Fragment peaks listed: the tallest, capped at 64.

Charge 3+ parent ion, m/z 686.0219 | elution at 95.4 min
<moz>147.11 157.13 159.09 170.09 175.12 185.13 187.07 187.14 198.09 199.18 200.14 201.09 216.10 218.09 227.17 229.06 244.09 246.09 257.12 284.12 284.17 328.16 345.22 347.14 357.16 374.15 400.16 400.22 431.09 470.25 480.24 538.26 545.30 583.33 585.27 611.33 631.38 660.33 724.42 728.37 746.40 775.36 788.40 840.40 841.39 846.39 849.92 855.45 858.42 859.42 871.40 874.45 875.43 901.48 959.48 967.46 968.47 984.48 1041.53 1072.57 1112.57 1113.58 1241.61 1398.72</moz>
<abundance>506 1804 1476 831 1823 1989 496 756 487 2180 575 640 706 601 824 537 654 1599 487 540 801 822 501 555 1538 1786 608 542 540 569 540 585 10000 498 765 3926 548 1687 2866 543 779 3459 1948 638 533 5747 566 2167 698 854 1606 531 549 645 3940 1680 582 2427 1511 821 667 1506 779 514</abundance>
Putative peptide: NMQPGETLLIIADDPATTR
ID confidence: 90%
Modifications: none
Molecular formula: C87H146N24O31S
Calculated mass: 2055.0307 Da
Error: +6.4 ppm
Backbone bonds with an ion: 10 of 18
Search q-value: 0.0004
Protein: Sulfur carrier protein TusA (tusA, P0A892)
Residues: 32-50
Taxon: Escherichia coli
Ions assigned:
- IA-CO internal, 157.13
- y1, 175.12
- IA internal, 185.13
- GE internal, 187.07
- LL-CO internal, 199.18
- a2, 218.09
- LL internal, 227.17
- b2-NH3, 229.06
- b2, 246.09
- PGE internal, 284.12
- MQP internal, 357.16
- b3, 374.15
- y9++, 480.24
- y5, 545.30
- y6, 660.33
- y7, 775.36
- y8, 846.39
- b8, 871.40
- y9, 959.48
- b9-NH3, 967.46
- b9, 984.48
- y10, 1072.57
Likely also present: MNTALAQQIANEGGVEAWMIAQQHK, charge 4, m/z 685.59; its peaks: y1 147.11, y2 284.17, b3 347.14, y7 855.45, b8 858.42, y8 1041.53, y9 1112.57, y10 1241.61

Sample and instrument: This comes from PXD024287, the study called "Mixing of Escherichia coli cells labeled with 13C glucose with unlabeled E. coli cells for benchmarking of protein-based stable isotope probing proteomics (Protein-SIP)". Organism of origin: Escherichia coli. Sample conditions: strain: K-12; material: cell pellet; medium: M9 minimal medium with glucose. The protease here was trypsin. Fragmentation by HCD; spectra measured on Q Exactive Plus.